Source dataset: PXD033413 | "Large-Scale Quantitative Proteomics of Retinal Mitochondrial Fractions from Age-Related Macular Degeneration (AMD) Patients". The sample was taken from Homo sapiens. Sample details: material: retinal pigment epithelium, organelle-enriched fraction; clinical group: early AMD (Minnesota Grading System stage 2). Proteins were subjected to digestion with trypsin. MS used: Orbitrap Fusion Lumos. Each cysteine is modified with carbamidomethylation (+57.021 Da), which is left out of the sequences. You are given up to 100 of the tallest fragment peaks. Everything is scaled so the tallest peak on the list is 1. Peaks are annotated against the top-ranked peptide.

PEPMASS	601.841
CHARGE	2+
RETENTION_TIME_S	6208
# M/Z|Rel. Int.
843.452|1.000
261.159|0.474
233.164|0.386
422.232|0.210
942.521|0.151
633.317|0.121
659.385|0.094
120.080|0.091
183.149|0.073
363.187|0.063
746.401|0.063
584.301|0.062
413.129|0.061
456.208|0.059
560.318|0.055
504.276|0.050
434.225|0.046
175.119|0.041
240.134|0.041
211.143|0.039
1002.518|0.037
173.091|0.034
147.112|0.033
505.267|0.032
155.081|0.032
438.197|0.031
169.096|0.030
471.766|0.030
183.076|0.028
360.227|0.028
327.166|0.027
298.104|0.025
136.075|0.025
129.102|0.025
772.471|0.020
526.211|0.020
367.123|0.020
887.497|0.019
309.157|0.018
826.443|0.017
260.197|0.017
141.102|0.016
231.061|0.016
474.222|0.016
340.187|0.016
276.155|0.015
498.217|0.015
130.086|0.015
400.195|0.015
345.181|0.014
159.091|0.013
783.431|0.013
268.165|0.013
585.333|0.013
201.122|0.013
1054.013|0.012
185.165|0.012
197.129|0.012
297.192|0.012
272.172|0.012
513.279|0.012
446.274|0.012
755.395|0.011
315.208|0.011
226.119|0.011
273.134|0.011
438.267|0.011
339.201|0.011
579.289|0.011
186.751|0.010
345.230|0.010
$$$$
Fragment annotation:
- 175.119: y1 +R
- 504.276: y4 +SIE
- 633.317: y5 +E
- 746.401: y6 +I
- 843.452: y7 +P
- 422.232: y7++
- 942.521: y8 +V
- 471.766: y8++
- 261.159: b2 +FL
- 360.227: b3 +V
- 233.164: a2
- 183.149: int PI-CO
- 197.129: int VP
- 201.122: int SI
- 211.143: int PI
- 340.187: int PIE
- 120.080: imm(F)
Top hit: FLVPIESIER
Estimated confidence: almost certain
Formula: C56H91N13O16; Monoisotopic mass: 1201.6707 Da; Cleavages seen: 6 of 9; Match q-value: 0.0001; Organism: Homo sapiens; Order taken from the database: F1-L2, S7-E9
Probably co-isolated: EADDIVNWLK [z=2] - y1 147.112, y2 260.197, y3 446.274, y4 560.318, y5 659.385, y6 772.471, y7 887.497, y8 1002.518